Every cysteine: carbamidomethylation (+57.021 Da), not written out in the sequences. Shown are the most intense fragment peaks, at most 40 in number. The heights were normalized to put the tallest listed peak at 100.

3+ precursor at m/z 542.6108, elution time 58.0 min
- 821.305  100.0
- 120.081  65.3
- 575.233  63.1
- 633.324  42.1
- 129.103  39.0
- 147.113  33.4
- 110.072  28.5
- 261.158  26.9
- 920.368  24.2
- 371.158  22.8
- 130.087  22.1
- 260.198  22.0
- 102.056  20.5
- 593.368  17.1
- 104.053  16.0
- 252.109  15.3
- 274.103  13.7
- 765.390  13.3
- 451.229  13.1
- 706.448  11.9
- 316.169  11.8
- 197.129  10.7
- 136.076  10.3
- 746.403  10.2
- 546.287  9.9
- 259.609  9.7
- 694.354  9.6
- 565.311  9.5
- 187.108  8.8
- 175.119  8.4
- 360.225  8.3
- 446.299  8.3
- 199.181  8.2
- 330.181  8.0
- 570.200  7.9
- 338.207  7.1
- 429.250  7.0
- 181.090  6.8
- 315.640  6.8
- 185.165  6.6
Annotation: 147.113 = y_1 +K, 260.198 = y_2 +I, 446.299 = y_4 +SV, 593.368 = y_5 +F, 706.448 = y_6 +I, 252.109 = b_2 +HN, 259.609 = b_4(2+) +HE, 575.233 = b_5 +G, 821.305 = b_7 +MD, 920.368 = b_8 +V, 129.103 = y_1-18, 130.087 = y_1-17, 546.287 = y_10-17(2+), 371.158 = b_3-18, 187.108 = int SV, 261.158 = int IF, 102.056 = imm(E), 104.053 = imm(M), 110.072 = imm(H), 120.081 = imm(F)
Peptide call: HNHEGMDVIFSVIK (secure)
Calculated monoisotopic mass: 1624.8032 Da | Precursor mass error: +4.6 ppm | Share of listed intensity explained: 72% | Bond coverage: 9 of 13 | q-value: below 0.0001 | Order not shown by the fragments: H1-N2, H3-E4, M6-D7, S11-V12

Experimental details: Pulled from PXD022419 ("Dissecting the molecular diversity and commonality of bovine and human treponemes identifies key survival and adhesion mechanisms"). Recorded for this sample: material: cell pellet. Protease used: trypsin. For these measurements the instrument was Q Exactive.